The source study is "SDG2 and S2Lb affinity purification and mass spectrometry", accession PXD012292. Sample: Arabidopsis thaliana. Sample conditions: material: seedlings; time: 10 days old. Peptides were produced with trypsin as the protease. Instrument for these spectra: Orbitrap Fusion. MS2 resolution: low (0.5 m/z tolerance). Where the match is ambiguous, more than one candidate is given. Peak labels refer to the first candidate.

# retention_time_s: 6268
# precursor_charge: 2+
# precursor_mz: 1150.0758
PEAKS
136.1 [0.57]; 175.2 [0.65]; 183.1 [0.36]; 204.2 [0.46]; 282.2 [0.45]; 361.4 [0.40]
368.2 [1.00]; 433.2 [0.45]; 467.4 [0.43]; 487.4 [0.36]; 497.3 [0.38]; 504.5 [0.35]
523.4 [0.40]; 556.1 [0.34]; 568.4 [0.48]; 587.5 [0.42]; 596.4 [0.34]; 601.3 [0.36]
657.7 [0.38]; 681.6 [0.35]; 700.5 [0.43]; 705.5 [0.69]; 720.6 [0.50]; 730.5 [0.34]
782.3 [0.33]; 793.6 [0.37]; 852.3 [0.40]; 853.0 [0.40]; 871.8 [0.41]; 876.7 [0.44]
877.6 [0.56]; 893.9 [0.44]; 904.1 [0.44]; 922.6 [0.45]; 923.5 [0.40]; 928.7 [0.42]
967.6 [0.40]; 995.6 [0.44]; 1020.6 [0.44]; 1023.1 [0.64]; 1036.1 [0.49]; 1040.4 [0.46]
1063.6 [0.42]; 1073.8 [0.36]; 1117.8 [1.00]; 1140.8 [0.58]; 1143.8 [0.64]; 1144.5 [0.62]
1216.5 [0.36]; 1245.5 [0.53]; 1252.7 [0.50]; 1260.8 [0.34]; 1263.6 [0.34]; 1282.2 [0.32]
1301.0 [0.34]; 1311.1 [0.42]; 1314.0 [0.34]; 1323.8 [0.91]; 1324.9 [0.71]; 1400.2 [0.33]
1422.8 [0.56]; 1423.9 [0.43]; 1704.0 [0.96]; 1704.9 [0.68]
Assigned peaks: y1 at 175.2, y2 at 361.4, y7 at 922.6, y11 at 1323.8, y12 at 1422.8, y15 at 1704.0, y18(2+) at 1040.4, b3 at 368.2, b4 at 467.4, b5 at 596.4, b8 at 877.6, b10 at 1063.6, a5 at 568.4, imm Y at 136.1, y11+i at 1324.9, y12+i at 1423.9, y15+i at 1704.9
Potential peptides: {"GYFVEPAIVSNVTTSMEIWR": 0.99}
Elemental formula: C105H159N25O31S
Protein: Aminoaldehyde dehydrogenase ALDH10A9, peroxisomal (ALDH10A9, Q9STS1)
Residues: 372-391
Protein's organism: Arabidopsis thaliana
Residues the ladder does not order: G1-Y2, P6-I8, N11-T13, T14-I18